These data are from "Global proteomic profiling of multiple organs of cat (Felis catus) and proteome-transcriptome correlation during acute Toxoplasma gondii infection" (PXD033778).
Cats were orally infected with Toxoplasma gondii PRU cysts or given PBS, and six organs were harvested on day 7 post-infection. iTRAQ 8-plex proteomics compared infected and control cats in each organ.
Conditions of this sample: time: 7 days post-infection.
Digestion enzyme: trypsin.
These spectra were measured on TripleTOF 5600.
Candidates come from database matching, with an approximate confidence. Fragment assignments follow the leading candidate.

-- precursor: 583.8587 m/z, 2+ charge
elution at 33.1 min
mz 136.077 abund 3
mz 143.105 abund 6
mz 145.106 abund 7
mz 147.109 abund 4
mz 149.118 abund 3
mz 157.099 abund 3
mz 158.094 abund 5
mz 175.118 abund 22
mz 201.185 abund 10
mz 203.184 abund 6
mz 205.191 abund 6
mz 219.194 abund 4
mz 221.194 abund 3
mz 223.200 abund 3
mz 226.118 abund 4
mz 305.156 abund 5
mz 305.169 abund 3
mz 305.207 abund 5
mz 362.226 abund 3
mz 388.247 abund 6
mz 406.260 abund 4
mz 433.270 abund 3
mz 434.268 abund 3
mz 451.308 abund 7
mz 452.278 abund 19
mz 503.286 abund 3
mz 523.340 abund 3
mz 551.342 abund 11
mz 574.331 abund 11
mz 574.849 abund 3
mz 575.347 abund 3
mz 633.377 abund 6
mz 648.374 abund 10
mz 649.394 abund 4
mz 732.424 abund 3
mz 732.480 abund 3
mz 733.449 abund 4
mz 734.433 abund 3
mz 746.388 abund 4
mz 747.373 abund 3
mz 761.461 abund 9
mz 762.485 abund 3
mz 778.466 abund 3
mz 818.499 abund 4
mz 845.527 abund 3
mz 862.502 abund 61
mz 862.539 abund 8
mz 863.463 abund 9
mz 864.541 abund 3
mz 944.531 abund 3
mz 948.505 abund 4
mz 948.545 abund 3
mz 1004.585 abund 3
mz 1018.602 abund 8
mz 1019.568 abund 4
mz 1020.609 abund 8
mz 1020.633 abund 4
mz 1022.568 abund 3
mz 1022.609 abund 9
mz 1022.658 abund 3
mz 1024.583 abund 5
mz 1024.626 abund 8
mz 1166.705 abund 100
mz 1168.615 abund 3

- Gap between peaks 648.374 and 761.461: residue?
  Gap of 113.087 observed, consistent with residue mass 113.084 for leucine or isoleucine (L/I).

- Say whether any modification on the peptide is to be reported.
  Yes; an iTRAQ 8-plex tag on the N-terminus.

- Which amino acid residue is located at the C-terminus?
  R, arginine.

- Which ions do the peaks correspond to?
  158.09 is y1-NH3, 175.12 is y1, 305.16 is y2-NH3, 305.21 is tag ion, 406.26 is b1, 574.33 is y5-NH3, 574.85 is parent-H2O++, 575.35 is parent-NH3++, 633.38 is b4, 648.37 is y6, 761.46 is y7, 845.53 is b6, 1166.71 is parent

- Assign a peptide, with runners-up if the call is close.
  [+304.2054]-TIGGVIFR (near certain)

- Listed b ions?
  b1, b4 and b6.

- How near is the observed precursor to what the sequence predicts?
  The computed m/z is 583.8636; the error is therefore -8.3 ppm.

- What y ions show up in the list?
  y1, y6 and y7.

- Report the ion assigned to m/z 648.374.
  The identity of the m/z 648.374 peak is y6: the last 6 residues (GGVIFR), charge 1+.